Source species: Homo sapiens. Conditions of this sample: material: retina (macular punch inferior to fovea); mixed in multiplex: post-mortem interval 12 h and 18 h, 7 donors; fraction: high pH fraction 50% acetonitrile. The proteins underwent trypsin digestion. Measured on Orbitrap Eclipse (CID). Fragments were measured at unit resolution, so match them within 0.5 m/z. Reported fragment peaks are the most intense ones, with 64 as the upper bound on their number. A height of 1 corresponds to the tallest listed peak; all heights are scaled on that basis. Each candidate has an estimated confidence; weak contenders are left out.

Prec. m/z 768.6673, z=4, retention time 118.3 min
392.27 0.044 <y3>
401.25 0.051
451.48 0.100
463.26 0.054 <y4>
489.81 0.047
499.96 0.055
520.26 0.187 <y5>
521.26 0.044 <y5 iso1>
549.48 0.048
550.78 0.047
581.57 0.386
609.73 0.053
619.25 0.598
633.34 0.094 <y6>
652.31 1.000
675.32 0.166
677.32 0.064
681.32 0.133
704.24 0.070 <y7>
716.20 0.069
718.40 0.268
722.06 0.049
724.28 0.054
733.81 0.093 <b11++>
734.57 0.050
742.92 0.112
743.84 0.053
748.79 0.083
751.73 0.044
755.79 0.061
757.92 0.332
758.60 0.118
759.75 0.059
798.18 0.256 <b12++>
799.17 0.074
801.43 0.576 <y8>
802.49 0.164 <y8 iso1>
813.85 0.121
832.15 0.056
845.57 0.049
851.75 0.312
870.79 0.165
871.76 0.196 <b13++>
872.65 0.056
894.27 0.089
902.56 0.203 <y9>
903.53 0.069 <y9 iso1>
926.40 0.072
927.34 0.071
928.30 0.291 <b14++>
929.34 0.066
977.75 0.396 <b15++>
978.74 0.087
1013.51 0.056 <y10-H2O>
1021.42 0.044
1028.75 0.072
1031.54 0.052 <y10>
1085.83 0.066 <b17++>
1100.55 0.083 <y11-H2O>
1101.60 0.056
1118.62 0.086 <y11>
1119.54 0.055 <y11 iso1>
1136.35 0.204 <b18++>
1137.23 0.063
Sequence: [TMTpro]-VVVC[Carbamidomethyl]HVVGQAIQFLVSETPALGAGC[Carbamidomethyl]R (firm, 99%)
Molecular formula: C129[13C]7H224N36[15N]2O38S2 | Calculated monoisotopic mass: 3070.6381 Da | Error: +0.7 ppm | Matched intensity: 38% | Protein match: C2 domain-containing protein 2 (C2CD2, Q9Y426) | Position in protein: 127-152 | Taxon: Homo sapiens | Order taken from the database: V1-I11, G24-R26